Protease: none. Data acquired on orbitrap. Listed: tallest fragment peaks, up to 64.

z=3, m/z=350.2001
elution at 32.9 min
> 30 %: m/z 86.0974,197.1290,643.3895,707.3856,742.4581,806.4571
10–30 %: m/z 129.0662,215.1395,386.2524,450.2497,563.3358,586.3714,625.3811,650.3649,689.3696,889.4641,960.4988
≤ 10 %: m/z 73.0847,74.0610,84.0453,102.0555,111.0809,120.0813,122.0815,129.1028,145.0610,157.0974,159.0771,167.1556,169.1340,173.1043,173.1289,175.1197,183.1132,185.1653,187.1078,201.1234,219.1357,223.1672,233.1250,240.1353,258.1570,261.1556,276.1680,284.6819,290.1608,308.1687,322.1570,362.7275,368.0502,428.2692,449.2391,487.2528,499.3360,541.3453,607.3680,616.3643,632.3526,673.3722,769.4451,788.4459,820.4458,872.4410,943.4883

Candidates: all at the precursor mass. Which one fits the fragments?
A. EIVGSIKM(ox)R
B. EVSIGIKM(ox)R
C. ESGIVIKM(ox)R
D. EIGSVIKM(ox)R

Answer: A, EIVGSIKM(ox)R.

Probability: 99%
Peak identities: y6 at 707.3856, y6-CH4SO at 643.3895, y7 at 806.4571, y7-CH4SO at 742.4581, imm(L/I) at 86.0974, y6-H2O at 689.3696, y5 at 650.3649, y3 at 450.2497, y3-CH4SO at 386.2524, y5-CH4SO at 586.3714, y4 at 563.3358, a2 at 215.1395, imm(E-H2O) at 84.0453, int VG-CO at 129.1028, y4-CH4SO at 499.3360, y7-H2O at 788.4459, y1 at 175.1197, int VG at 157.0974, y2 at 322.1570, y2-CH4SO at 258.1570, a1 at 102.0555, int SI-CO at 173.1289, int GS at 145.0610, y5-H2O at 632.3526, int SI at 201.1234, int SI-H2O at 183.1132